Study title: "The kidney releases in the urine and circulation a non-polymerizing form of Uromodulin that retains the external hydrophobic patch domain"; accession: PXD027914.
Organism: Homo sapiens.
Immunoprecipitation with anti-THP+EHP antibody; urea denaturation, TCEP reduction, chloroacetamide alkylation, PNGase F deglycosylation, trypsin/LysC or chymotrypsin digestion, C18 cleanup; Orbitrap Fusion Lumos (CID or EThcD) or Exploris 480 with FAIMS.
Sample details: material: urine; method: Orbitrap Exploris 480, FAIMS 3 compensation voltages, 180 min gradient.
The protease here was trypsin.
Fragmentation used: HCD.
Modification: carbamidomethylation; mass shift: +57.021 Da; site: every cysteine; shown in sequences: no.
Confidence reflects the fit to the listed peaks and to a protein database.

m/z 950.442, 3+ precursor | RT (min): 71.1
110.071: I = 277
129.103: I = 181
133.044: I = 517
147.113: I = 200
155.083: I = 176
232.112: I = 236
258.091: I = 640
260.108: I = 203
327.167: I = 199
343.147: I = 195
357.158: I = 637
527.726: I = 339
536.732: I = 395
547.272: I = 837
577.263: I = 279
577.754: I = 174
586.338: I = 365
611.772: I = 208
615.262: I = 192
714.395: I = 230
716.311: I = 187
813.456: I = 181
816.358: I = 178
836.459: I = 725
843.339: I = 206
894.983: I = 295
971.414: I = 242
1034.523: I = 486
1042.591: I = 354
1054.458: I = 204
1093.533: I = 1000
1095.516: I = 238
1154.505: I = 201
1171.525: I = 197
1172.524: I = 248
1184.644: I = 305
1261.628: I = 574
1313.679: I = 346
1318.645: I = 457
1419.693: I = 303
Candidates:
1. CPVPCQTQTVCVTGPAPCPTQTYVK	90%
Monoisotopic mass: 2848.3016 Da; Matched intensity: 61%; Backbone bonds with an ion: 11 of 24; Protein match: Protein KPLCE (KPLCE, Q5T750); Protein's organism: Homo sapiens; Order not fixed by the main ion series: C1-P2, P4-T7, T9-V10, C11-V12, P15-A16, P17-C18, P19-V24
Fragment assignments:
129.103: y1-H2O
133.044: a1
147.113: y1
155.083: internal GP
232.112: internal VC-CO
258.091: b2
260.108: internal VC
327.167: internal PTQ
357.158: b3
547.272: y9 2+
836.459: y7
843.339: b7
971.414: b8
1054.458: b9-H2O
1093.533: y9
1154.505: b10-NH3
1171.525: b10
1172.524: b10 isotope
1261.628: y11
1318.645: y12
1419.693: y13